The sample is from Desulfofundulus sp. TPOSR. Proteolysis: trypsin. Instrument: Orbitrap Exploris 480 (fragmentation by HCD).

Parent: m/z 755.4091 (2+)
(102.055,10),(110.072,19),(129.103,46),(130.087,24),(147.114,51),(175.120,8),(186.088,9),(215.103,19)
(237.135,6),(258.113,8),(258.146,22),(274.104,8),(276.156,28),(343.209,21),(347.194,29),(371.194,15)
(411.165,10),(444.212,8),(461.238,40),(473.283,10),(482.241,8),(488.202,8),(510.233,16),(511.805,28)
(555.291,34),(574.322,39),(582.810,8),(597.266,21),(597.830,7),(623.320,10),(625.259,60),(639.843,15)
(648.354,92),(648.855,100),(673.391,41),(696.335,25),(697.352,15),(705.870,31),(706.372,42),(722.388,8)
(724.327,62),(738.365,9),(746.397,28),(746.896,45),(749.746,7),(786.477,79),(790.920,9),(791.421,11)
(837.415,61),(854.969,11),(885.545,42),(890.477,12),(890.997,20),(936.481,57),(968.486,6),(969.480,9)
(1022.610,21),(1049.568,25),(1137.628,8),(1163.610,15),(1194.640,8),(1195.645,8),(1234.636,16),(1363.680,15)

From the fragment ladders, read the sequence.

The precursor has m/z 755.4091 and charge 2+, which gives a neutral mass of 1508.804 Da.

The y-ion series, read from the C-terminus, with a start of 19.018 (water plus a proton):
y1 147.114: +128.096 = K
y2 276.156: +129.042 = E
y3 347.194: +71.038 = A
y4 461.238: +114.044 = N
y5 574.322: +113.084 = L/I
y6 673.391: +99.069 = V
y7 786.477: +113.086 = L/I
y8 885.545: +99.068 = V
y9 1022.610: +137.065 = H
y10 1137.628: +115.018 = D
y11 1194.640: +57.012 = G
Beyond the last y ion, up to the whole peptide (MH+): 315.17 = residues not identified by this step

Starting from a proton (1.007), the b series reads from the N-terminus:
b2 215.103: +214.096 = a gap (could be D + V, in either order)
b 488.202: +273.099 = a gap (could be S + W, in either order)
b 625.259: +137.057 = H
b 724.327: +99.068 = V
b 837.415: +113.088 = L/I
b 936.481: +99.066 = V
b 1049.568: +113.087 = L/I
b 1163.610: +114.042 = N
b 1234.636: +71.026 = A
b 1363.680: +129.044 = E
Gap from the last b ion to MH+ - H2O: 128.12 = K

Between the cleavages of b 215.103 and y 1194.640, by the precursor mass: 101.08 = T

That gives <gap 214.096>TGDHVLVLNAEK; these steps do not settle the rest. Leu and Ile weigh the same, so both are written L.

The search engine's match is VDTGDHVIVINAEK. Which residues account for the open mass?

Gap 214.096 -> VD (214.095)
Peptide mass: 1508.783 Da (calculated).

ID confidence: fairly confident
Peak annotations:
147.114  y1
276.156  y2
347.194  y3
461.238  y4
574.322  y5
673.391  y6
786.477  y7
885.545  y8
1022.610  y9
511.805  y9^2
1137.628  y10
1194.640  y11
597.830  y11^2
648.354  y12^2
705.870  y13^2
215.103  b2
488.202  b5
625.259  b6
724.327  b7
837.415  b8
936.481  b9
1049.568  b10
1163.610  b11
1234.636  b12
1363.680  b13
129.103  y1-H2O
130.087  y1-NH3
258.146  y2-H2O
444.212  y4-NH3
639.843  y12-NH3^2
697.352  y13-NH3^2
597.266  a6
696.335  a7
746.397  parent-H2O^2
746.896  parent-NH3^2
186.088  internal NA
237.135  internal HV
274.104  internal DTG
411.165  internal TGDH
102.055  imm E
110.072  imm H
648.855  y12^2 iso1
706.372  y13^2 iso1
1195.645  y11 iso1